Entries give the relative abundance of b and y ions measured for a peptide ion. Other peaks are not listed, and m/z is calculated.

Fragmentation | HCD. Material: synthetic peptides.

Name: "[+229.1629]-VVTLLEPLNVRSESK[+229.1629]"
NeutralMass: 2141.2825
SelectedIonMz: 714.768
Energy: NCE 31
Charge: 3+
mzs: [329.239, 376.276, 428.307, 463.308, 467.780, 529.355, 592.350, 629.869, 642.439, 679.382, 694.391, 732.461, 750.933, 755.523, 807.475, 840.498, 857.999, 884.565, 907.533, 1258.732]
intensities: [341, 45, 182, 114, 45, 91, 23, 1000, 114, 91, 91, 45, 114, 91, 68, 45, 182, 295, 295, 23]
ann: ["b1", "y1", "b2", "y2", "y6++", "b3", "y3", "y9++", "b4", "y4", "y10++", "b11++", "y11++", "b5", "y12++", "b13++", "y13++", "b6", "y14++", "y9"]

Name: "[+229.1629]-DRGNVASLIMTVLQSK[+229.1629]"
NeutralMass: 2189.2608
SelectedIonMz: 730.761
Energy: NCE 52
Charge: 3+
mzs: [251.153, 336.685, 345.197, 376.276, 386.219, 421.738, 463.308, 465.254, 501.298, 521.796, 558.320, 578.338, 591.366, 672.363, 704.450, 771.431, 842.468, 929.500, 1042.584]
intensities: [60, 160, 140, 410, 150, 360, 520, 1000, 50, 380, 60, 90, 240, 80, 110, 80, 100, 280, 150]
ann: ["b2++", "b4++", "b1", "y1", "b5++", "b6++", "y2", "b7++", "b2", "b8++", "b3", "b9++", "y3", "b4", "y4", "b5", "b6", "b7", "b8"]

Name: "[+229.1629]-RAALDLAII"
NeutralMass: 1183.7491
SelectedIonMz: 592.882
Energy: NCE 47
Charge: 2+
mzs: [132.102, 245.186, 321.218, 378.732, 386.271, 435.274, 457.308, 470.793, 528.346, 641.430, 756.457, 869.541, 940.578]
intensities: [30, 20, 30, 1000, 40, 90, 20, 30, 20, 30, 360, 80, 30]
ann: ["y1", "y2", "b4++", "b5++", "b1", "b6++", "b2", "b7++", "b3", "b4", "b5", "b6", "b7"]

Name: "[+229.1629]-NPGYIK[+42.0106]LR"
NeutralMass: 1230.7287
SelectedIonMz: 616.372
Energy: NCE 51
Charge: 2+
mzs: [175.119, 288.203, 344.213, 458.309, 498.287, 571.393, 661.351, 734.456, 774.435, 791.477, 888.530]
intensities: [760, 110, 1000, 80, 530, 50, 250, 30, 40, 70, 60]
ann: ["y1", "y2", "b1", "y3", "b3", "y4", "b4", "y5", "b5", "y6", "y7"]

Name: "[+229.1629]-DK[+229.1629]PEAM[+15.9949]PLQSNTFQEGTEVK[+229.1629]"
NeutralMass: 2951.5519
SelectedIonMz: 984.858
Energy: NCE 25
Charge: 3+
mzs: [345.197, 351.731, 376.276, 464.779, 475.344, 573.815, 604.387, 678.883, 702.455, 705.434, 742.913, 762.456, 786.429, 843.450, 891.498, 893.974, 903.975, 967.508, 1019.557, 1031.538, 1096.059, 1124.570, 1146.623, 1166.625, 1239.615, 1267.673, 1289.149, 1304.688, 1381.716, 1468.748]
intensities: [400, 100, 600, 200, 400, 600, 300, 700, 100, 200, 900, 1000, 300, 400, 700, 600, 500, 400, 500, 400, 500, 100, 400, 400, 100, 200, 100, 100, 100, 300]
ann: ["b1", "b2++", "y1", "b4++", "y2", "b6++", "y3", "b8++", "b2", "y4", "b9++", "y5", "b10++", "b11++", "y6", "b12++", "y14++", "b13++", "y7", "b14++", "b15++", "b16++", "b6", "y8", "b18++", "y9", "b19++", "y19++", "y10", "y11"]

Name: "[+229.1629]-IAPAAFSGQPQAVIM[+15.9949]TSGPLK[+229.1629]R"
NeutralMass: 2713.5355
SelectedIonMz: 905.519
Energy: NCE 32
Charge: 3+
mzs: [175.119, 343.254, 400.271, 414.291, 443.787, 494.311, 582.381, 624.371, 653.418, 709.424, 742.514, 799.535, 800.487, 821.979, 886.567, 887.519, 914.519, 944.540, 958.035, 987.615, 1031.569, 1067.088, 1072.599, 1134.650, 1151.133, 1186.651, 1247.734, 1270.719, 1346.803, 1642.951]
intensities: [167, 611, 56, 1000, 111, 56, 167, 111, 389, 56, 56, 111, 333, 611, 111, 222, 56, 167, 111, 167, 111, 56, 944, 111, 500, 222, 333, 56, 56, 111]
ann: ["y1", "b1", "y5++", "b2", "y6++", "y7++", "b4", "y9++", "b5", "y11++", "y4", "y5", "b6", "y13++", "y6", "b7", "y15++", "b8", "y16++", "y7", "y17++", "y18++", "b9", "y8", "y20++", "y21++", "y9", "b21++", "y10", "y13"]

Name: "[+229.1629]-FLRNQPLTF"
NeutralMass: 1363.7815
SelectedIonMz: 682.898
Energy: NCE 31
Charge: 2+
mzs: [166.086, 267.134, 377.239, 380.737, 444.766, 477.271, 490.323, 493.293, 549.835, 600.359, 646.424, 760.467, 875.473, 888.525, 988.557, 1098.662, 1199.710]
intensities: [130, 370, 160, 250, 460, 210, 130, 460, 1000, 970, 90, 140, 70, 360, 250, 230, 40]
ann: ["y1", "y2", "b1", "b4++", "b5++", "y4", "b2", "b6++", "b7++", "b8++", "b3", "b4", "y7", "b5", "y8", "b7", "b8"]

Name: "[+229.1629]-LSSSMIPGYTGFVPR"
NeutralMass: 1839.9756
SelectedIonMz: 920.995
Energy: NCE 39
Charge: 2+
mzs: [175.119, 272.172, 343.254, 371.240, 430.286, 517.318, 518.309, 575.330, 604.350, 676.378, 735.391, 839.441, 848.475, 896.462, 993.515, 1002.549, 1106.599, 1165.612, 1237.640, 1323.682, 1324.672, 1411.704, 1470.750, 1498.736, 1666.871]
intensities: [170, 360, 490, 70, 230, 170, 40, 100, 500, 70, 1000, 30, 920, 60, 940, 90, 140, 40, 150, 50, 120, 130, 30, 280, 30]
ann: ["y1", "y2", "b1", "y3", "b2", "b3", "y4", "y5", "b4", "y6", "b5", "y7", "b6", "y8", "y9", "b8", "y10", "b9", "y11", "b11", "y12", "y13", "b12", "y14", "b14"]

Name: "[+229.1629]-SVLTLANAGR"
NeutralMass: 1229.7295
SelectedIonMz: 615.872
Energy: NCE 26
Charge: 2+
mzs: [175.119, 232.140, 303.178, 317.202, 416.271, 417.220, 488.258, 529.355, 601.342, 630.402, 702.389, 743.486, 814.524, 815.473, 914.542, 928.567, 999.604, 1056.625]
intensities: [740, 80, 230, 890, 910, 120, 310, 720, 510, 740, 740, 720, 810, 1000, 720, 380, 310, 560]
ann: ["y1", "y2", "y3", "b1", "b2", "y4", "y5", "b3", "y6", "b4", "y7", "b5", "b6", "y8", "y9", "b7", "b8", "b9"]

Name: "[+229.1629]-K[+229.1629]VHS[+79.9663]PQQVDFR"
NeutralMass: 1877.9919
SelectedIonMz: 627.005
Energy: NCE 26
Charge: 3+
mzs: [175.119, 294.218, 322.187, 343.752, 412.281, 437.214, 445.230, 495.781, 536.283, 587.428, 608.336, 664.341, 672.365, 686.497, 779.413, 852.947, 889.453]
intensities: [120, 30, 1000, 50, 120, 10, 10, 20, 10, 20, 40, 20, 30, 20, 420, 20, 270]
ann: ["y1", "b1++", "y2", "b2++", "b3++", "y3", "y7++", "b4++", "y4", "b1", "b6++", "y5", "b7++", "b2", "b9++", "b10++", "y7"]

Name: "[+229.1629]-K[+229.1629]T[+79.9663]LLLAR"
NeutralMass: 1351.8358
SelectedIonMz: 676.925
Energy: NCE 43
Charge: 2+
mzs: [175.119, 246.156, 359.240, 472.324, 585.408, 587.428]
intensities: [1000, 160, 150, 110, 220, 170]
ann: ["y1", "y2", "y3", "y4", "y5", "b1"]